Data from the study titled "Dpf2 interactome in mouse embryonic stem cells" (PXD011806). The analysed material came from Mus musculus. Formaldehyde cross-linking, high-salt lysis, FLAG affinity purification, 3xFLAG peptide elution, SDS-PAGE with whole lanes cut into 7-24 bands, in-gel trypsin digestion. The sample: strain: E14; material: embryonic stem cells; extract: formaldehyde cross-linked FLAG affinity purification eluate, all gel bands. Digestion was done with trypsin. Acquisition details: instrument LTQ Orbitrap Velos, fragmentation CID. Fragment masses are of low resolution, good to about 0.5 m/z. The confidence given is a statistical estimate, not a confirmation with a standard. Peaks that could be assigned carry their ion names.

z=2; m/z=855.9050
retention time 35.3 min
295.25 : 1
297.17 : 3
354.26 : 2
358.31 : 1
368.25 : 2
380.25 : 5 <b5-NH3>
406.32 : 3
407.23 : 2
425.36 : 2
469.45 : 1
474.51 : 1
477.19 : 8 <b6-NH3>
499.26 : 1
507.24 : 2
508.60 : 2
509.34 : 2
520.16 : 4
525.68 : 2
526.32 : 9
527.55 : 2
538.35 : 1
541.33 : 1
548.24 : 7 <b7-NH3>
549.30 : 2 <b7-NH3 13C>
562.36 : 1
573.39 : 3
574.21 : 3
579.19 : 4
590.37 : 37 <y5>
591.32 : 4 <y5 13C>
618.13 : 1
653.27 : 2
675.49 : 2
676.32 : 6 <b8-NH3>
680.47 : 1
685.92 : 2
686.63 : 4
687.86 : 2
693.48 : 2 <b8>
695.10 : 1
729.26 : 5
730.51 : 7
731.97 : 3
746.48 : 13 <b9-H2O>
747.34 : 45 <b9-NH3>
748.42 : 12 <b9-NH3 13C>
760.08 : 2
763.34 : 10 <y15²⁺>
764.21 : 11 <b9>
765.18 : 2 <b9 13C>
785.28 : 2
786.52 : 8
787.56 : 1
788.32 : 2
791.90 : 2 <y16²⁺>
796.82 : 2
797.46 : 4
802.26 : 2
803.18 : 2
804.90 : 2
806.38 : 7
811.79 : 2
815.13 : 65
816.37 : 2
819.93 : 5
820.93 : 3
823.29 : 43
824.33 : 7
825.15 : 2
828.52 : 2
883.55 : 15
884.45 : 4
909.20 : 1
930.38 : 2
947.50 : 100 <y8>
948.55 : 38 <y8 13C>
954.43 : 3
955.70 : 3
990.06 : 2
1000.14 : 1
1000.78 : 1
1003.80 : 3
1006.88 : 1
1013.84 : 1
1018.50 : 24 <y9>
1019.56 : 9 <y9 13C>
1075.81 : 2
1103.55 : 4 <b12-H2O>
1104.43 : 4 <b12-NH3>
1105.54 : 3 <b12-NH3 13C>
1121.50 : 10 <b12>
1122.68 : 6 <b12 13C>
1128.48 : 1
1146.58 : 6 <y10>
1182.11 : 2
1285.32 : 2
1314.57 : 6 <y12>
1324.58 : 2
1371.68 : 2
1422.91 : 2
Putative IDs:
1) QGPGGPAQAPPYPGM[+15.9949]NR	0.98
Elemental formula: C73H111N23O23S; Bonds covered: 7 of 16; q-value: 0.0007; From protein: AT-rich interactive domain-containing protein 1B (Arid1b, E9Q4N7); Location: 1536-1552; Precursor neutral mass: 1709.795 Da